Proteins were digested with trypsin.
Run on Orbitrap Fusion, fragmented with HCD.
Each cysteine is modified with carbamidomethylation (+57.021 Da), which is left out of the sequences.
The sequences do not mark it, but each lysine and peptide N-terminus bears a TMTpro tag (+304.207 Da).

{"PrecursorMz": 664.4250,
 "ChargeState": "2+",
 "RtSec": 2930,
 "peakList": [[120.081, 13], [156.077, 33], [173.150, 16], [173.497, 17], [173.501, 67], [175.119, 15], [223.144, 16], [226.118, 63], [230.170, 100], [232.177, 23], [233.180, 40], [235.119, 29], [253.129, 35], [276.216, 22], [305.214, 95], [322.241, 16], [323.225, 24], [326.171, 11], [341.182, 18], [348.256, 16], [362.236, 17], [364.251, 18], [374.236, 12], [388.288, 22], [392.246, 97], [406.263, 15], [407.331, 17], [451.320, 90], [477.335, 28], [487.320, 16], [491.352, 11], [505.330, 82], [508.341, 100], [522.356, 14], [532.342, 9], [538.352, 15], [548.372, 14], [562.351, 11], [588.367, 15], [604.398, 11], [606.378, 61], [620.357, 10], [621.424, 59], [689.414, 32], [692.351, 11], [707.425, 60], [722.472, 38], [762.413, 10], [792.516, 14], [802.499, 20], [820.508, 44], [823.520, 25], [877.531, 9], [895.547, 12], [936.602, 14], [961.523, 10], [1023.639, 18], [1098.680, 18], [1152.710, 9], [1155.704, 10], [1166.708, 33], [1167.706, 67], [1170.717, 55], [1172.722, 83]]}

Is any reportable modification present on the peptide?
No reportable modification.

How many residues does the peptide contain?
Residue count: 7.

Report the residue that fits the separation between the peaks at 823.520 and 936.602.
The two peaks differ by 113.082; this matches leucine or isoleucine (L/I), residue mass 113.084.

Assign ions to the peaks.
451.320 = y1, 508.341 = y2, 621.424 = y3, 722.472 = y4, 823.520 = y5, 936.602 = y6, 392.246 = b1, 505.330 = b2, 606.378 = b3, 707.425 = b4, 820.508 = b5, 877.531 = b6, 604.398 = y3-NH3, 487.320 = b2-H2O, 588.367 = b3-H2O, 689.414 = b4-H2O, 802.499 = b5-H2O, 364.251 = a1, 477.335 = a2, 792.516 = a5, 305.214 = cleaved tag

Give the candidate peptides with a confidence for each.
SLTTLGK
Chance of being right: 0.99